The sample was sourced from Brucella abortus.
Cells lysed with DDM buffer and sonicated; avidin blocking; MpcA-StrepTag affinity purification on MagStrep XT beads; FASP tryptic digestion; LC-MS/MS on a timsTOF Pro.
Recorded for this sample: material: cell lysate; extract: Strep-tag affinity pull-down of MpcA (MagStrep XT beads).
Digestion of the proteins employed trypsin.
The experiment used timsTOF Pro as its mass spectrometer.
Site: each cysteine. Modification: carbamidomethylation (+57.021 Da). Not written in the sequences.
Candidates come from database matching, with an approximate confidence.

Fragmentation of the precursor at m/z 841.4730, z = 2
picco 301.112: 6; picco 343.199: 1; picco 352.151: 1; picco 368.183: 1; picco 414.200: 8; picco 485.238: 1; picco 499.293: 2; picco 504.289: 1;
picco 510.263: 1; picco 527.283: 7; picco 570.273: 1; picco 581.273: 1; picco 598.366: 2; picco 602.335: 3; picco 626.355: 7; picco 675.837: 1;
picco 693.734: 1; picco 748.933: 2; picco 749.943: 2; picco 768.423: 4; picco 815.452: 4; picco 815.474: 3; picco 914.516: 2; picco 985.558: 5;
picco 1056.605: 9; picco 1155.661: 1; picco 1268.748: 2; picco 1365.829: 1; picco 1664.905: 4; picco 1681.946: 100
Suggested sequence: NADILVAAVGRPQMVK
Assignment confidence: 0.99
Other candidates: none close
Molecular formula: C73H128N22O21S
Backbone bonds with an ion: 9 of 15
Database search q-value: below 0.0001
Protein's organism: Brucella abortus
Neutral mass: 1680.931 Da
Order taken from the database: N1-A2, G10-R11, P12-K16
Matched peaks:
picco 301.112: 6 <b3>; picco 343.199: 1 <?>; picco 352.151: 1 <?>; picco 368.183: 1 <?>; picco 414.200: 8 <b4>; picco 485.238: 1 <?>; picco 499.293: 2 <?>; picco 504.289: 1 <?>;
picco 510.263: 1 <b5-NH3>; picco 527.283: 7 <b5>; picco 570.273: 1 <?>; picco 581.273: 1 <?>; picco 598.366: 2 <?>; picco 602.335: 3 <y5>; picco 626.355: 7 <b6>; picco 675.837: 1 <?>;
picco 693.734: 1 <?>; picco 748.933: 2 <y14^2>; picco 749.943: 2 <?>; picco 768.423: 4 <b8>; picco 815.452: 4 <y7>; picco 815.474: 3 <?>; picco 914.516: 2 <y8>; picco 985.558: 5 <y9>;
picco 1056.605: 9 <y10>; picco 1155.661: 1 <y11>; picco 1268.748: 2 <y12>; picco 1365.829: 1 <?>; picco 1664.905: 4 <?>; picco 1681.946: 100 <precursor>